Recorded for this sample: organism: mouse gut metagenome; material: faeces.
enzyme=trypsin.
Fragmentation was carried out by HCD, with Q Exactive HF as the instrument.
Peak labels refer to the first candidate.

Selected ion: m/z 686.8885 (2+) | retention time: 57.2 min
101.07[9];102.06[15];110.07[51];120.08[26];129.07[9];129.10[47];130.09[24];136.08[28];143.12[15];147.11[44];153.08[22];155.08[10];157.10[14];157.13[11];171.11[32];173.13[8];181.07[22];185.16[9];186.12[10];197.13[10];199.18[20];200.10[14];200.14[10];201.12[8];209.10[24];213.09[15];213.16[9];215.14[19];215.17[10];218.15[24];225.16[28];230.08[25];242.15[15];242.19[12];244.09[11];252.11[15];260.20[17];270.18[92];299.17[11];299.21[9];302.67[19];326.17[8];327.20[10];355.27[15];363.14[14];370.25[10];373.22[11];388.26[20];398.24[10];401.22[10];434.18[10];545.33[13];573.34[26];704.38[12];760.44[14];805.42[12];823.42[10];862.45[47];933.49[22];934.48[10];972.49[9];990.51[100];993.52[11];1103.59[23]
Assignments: 147.11 y1 +K | 218.15 y2 +A | 388.26 y4 +GI | 573.34 y6 +GQ | 704.38 y7 +M | 805.42 y8 +T | 862.45 y9 +G | 933.49 y10 +A | 990.51 y11 +G | 1103.59 y12 +I | 157.10 b2 +VG | 270.18 b3 +I | 130.09 y1-NH3 | 200.14 y2-H2O | 201.12 y2-NH3 | 370.25 y4-H2O | 972.49 y11-H2O | 129.10 a2 | 242.19 a3 | 129.07 int(GA) | 143.12 int(GI-CO) | 171.11 int(GI) | 242.15 int(IGA) | 299.17 int(QGI) | 101.07 imm. Q
Interpretation: VGIIGAGTMGQGIAK
ID confidence: confident, 99%
Calculated monoisotopic mass: 1371.7544 Da; Mass error: +5.8 ppm; Neutral mass: 1371.762 Da